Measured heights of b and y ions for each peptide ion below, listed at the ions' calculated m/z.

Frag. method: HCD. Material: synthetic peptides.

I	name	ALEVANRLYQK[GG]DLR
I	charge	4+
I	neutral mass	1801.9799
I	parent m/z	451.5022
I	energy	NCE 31
# ProductMz,int,Annotation
175.119,10,y1
185.128,24,b2
288.203,64,y2
314.171,4,b3
323.188,2,y4++
387.217,1,y5++
403.230,16,y3
464.257,4,y10+++
468.749,2,y6++
497.279,3,y11+++
603.341,7,y8++
645.368,17,y4
660.363,26,y9++
695.881,100,y10++
745.415,27,y11++
754.421,1,b7
773.426,12,y5
809.937,10,y12++
936.490,4,y6

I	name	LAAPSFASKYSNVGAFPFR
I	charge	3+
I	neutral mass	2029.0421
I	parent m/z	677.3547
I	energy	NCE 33
# ProductMz,int,Annotation
175.119,9,y1
185.128,75,b2
210.124,2,y3++
256.166,14,b3
283.658,2,y4++
322.187,1,y2
419.240,32,y3
440.250,1,b5
566.309,23,y4
579.291,1,y10++
587.319,2,b6
637.346,16,y5
643.338,6,y11++
686.854,12,y12++
694.367,100,y6
722.373,14,y13++
793.436,17,y7
795.907,16,y14++
839.423,28,y15++
887.949,41,y16++
907.478,12,y8
923.468,12,y17++
958.986,5,y18++
994.510,31,y9
1157.574,40,y10
1285.669,8,y11
1372.701,14,y12
1443.738,5,y13
1677.838,1,y15

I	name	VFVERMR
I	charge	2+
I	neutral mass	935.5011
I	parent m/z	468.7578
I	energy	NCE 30
# ProductMz,int,Annotation
175.119,100,y1
247.144,81,b2
306.159,15,y2
345.689,33,y5++
419.224,87,y6++
462.261,19,y3
591.303,19,y4
631.356,34,b5
690.372,64,y5
762.397,19,b6
837.440,28,y6

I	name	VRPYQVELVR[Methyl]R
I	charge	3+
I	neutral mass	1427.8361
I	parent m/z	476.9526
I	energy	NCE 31
# ProductMz,int,Annotation
175.119,20,y1
256.177,13,b2
279.198,24,y4++
322.679,11,b5++
343.719,1,y5++
372.214,2,b6++
444.304,1,y3
457.283,9,y7++
493.277,1,b8++
516.293,7,b4
538.814,4,y8++
557.388,3,y4
587.341,100,y9++
627.870,14,b10++
644.352,16,b5
686.431,4,y5
743.420,7,b6
785.499,1,y6
872.462,13,b7
985.547,2,b8
1084.615,3,b9

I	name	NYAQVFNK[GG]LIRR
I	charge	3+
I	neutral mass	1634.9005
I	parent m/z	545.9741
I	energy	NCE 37
# ProductMz,int,Annotation
175.119,14,y1
278.114,9,b2
349.151,5,b3
457.288,3,y6++
530.822,16,y7++
580.357,24,y8++
644.386,44,y9++
679.904,100,y10++
761.436,9,y11++
1060.637,2,y7

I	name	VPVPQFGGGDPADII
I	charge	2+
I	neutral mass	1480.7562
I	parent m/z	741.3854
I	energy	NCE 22
# ProductMz,int,Annotation
132.102,2,y1
197.128,1,b2
245.186,26,y2
296.197,11,b3
360.213,2,y3
521.308,6,b5
528.303,10,y5
668.377,8,b6
725.398,1,b7
782.420,2,b8
814.394,2,y9
839.441,2,b9
954.468,66,b10
961.463,1,y10
1122.558,10,b12
1237.585,100,b13
1350.669,4,b14

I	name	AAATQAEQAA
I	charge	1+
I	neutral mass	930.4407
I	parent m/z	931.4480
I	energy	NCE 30
# ProductMz,int,Annotation
143.081,19,b2
214.119,53,b3
289.151,27,y3
315.166,53,b4
443.225,100,b5
514.262,89,b6
643.305,67,b7
771.363,60,b8
842.400,45,b9